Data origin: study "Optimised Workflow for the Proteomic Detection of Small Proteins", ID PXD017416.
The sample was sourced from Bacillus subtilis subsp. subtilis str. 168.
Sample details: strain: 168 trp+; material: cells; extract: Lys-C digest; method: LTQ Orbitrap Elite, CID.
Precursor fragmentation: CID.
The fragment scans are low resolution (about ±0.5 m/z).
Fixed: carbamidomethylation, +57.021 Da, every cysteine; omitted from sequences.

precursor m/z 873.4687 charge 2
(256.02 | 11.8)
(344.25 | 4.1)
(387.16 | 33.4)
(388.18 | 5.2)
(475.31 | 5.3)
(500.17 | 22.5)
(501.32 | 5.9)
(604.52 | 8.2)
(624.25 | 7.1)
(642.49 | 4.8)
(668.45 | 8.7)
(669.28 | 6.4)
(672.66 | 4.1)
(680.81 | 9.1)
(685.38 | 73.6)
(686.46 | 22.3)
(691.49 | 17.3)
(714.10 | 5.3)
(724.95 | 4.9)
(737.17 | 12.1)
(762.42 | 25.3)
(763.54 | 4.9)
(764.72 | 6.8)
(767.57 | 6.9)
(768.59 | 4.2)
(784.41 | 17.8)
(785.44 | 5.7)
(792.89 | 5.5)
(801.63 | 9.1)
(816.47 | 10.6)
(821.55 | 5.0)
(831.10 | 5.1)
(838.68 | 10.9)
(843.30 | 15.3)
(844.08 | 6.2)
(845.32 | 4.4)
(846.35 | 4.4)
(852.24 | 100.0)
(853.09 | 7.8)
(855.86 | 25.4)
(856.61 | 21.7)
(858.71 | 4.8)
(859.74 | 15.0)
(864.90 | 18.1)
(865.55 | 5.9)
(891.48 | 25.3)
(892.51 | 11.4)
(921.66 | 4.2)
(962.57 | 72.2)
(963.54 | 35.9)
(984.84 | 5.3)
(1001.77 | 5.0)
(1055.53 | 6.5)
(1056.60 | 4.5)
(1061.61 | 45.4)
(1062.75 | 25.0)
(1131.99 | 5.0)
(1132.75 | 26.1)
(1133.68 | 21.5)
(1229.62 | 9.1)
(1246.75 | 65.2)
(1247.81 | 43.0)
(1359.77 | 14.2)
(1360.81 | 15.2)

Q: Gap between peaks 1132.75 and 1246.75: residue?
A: The difference is 114.00, which corresponds to asparagine (N), residue mass 114.04.

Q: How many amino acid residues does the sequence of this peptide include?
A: Its length is 16 residues.

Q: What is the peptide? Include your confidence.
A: (carb)-TELINAVAEASELSKK
Confidence in the match: probable, 90%

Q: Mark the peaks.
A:
y4: 475.31
y5: 604.52
y6: 691.49
y7: 762.42
y8: 891.48
y9: 962.57
y10: 1061.61
y11: 1132.75
y12: 1246.75
y13: 1359.77
y14^2: 737.17
y15^2: 801.63
b3: 387.16
b4: 500.17
b6: 685.38
b7: 784.41
b10: 1055.53
y3-H2O: 344.25
y12-NH3: 1229.62
b2-H2O: 256.02
b6-NH3: 668.45
b3 isotope: 388.18
b4 isotope: 501.32
b6 isotope: 686.46
y7 isotope: 763.54
b7 isotope: 785.44
y8 isotope: 892.51
y9 isotope: 963.54
b10 isotope: 1056.60
y10 isotope: 1062.75
y11 isotope: 1133.68
y12 isotope: 1247.81